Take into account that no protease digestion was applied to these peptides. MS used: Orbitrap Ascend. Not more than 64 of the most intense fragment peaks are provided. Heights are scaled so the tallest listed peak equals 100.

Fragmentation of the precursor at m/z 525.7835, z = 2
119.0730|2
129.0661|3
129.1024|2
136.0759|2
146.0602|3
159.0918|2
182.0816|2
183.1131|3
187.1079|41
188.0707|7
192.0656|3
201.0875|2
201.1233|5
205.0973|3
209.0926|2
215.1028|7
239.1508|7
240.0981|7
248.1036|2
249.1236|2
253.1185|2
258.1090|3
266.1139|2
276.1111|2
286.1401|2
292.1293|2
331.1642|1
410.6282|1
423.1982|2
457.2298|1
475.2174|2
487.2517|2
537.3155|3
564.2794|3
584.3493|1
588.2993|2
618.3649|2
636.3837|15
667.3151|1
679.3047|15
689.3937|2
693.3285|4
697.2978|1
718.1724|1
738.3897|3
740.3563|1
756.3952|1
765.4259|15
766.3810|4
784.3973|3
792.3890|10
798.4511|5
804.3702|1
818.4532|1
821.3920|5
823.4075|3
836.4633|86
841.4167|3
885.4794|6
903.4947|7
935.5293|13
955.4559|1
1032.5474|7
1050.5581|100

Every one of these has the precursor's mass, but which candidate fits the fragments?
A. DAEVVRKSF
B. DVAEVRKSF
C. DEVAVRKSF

B = DVAEVRKSF. Matched fragment ions of the b and y series: 6 for A, 10 for B and 6 for C.

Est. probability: 0.99
Annotated peaks: p+ at 1050.5581, y7+ at 836.4633, a2+ at 187.1079, y5+ at 636.3837, y6+ at 765.4259, y8+ at 935.5293, b2+ at 215.1028, b8+ at 885.4794, b7+ at 798.4511, y4+ at 537.3155, y2+ at 253.1185, internal-AE at 201.0875, b3+ at 286.1401, y7-H2O+ at 818.4532